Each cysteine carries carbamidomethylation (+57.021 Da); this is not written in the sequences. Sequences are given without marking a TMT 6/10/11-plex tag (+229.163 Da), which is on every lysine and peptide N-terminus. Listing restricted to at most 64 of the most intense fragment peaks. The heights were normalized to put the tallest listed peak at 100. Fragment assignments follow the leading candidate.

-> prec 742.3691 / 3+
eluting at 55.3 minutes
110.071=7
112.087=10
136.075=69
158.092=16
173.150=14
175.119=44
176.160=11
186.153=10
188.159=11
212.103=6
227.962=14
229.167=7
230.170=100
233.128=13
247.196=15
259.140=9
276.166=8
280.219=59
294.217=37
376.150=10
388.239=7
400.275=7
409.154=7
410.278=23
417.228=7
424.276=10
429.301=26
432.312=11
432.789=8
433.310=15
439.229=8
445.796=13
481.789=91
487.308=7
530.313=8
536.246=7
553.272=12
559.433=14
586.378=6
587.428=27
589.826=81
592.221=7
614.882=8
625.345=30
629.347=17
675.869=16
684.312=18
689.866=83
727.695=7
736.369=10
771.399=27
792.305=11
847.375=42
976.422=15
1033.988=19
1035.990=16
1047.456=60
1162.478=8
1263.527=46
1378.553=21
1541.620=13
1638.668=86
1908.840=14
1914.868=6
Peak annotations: 112.087 imm. R-NH3 | 136.075 imm. Y | 158.092 y(1)-NH3+ | 175.119 y(1)+ | 230.170 cleaved tag | 259.140 y(2)-NH3+ | 276.166 y(2)+ | 294.217 b(1)++ | 376.150 PYD internal | 409.154 YMN internal | 424.276 b(3)++ | 439.229 y(3)+ | 481.789 b(4)++ | 536.246 y(4)-NH3+ | 553.272 y(4)+ | 559.433 a(1)+ | 587.428 b(1)+ | 589.826 b(6)++ | 592.221 PYDTD internal | 625.345 b(7)++ | 684.312 y(5)+ | 689.866 b(8)++ | 736.369 prec-H2O+++ | 771.399 b(9)++ | 847.375 y(6)+ | 976.422 y(7)+ | 1047.456 y(8)+ | 1162.478 y(9)+ | 1263.527 y(10)+ | 1378.553 y(11)+ | 1541.620 y(12)+ | 1638.668 y(13)+
Top hit: KPYDTDAEYMNYTR
Confidence: 99%
Runners-up: none
Molecular formula: C93[13C]8H151N21[15N]2O31S
Theoretical neutral mass: 2224.0876 Da
Cleavages seen: 13 of 13
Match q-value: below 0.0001
From protein: Protein flightless-1 (fliI, Q24020)
Location: 1140-1153
Species: Drosophila melanogaster
Residues whose order the peaks leave open: none

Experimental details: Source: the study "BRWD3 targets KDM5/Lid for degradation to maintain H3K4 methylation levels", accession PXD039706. Organism of origin: Drosophila melanogaster. Sample details: material: embryos; time: 18-24 h after egg laying; extract: anti-HA immunoprecipitation; mixed conditions: BRWD3-HA IP and Oregon-R control IP, 3 replicates each. The proteins had been digested by trypsin. Peptides were fragmented with HCD and the spectra were recorded on Orbitrap Fusion.